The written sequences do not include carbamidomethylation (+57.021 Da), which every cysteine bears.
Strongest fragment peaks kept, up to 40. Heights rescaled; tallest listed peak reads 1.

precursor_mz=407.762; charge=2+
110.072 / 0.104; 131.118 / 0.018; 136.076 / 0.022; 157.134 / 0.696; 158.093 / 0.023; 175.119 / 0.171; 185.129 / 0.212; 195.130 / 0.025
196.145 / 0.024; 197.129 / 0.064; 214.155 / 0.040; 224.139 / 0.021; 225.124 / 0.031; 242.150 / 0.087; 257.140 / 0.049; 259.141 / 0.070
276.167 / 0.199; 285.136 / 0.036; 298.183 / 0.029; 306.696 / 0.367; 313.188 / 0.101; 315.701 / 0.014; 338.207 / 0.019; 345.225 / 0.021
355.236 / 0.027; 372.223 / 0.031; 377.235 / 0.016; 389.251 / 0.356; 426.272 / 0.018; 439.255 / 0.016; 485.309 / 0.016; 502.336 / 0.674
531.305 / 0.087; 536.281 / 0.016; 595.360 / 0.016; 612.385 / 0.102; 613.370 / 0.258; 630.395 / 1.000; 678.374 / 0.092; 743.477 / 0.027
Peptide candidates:
1. ALQLLTR	95%
Modified residues: none | Formula: C36H67N11O10 | Calculated monoisotopic mass: 813.5072 Da | Bonds covered: 6 of 6
Annotation: a_2 157.13; y_1-NH3 158.09; y_1 175.12; b_2 185.13; LQ-CO internal 214.16; LQ internal 242.15; y_2-NH3 259.14; y_2 276.17; y_5-H2O^2+ 306.70; b_3 313.19; y_5^2+ 315.70; LQL internal 355.24; y_3-NH3 372.22; y_3 389.25; b_4 426.27; y_4-NH3 485.31; y_4 502.34; y_5-H2O 612.39; y_5-NH3 613.37; y_5 630.40; y_6 743.48

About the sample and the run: Origin (species): Homo sapiens. Proteolysis: trypsin. Fragmentation type: HCD.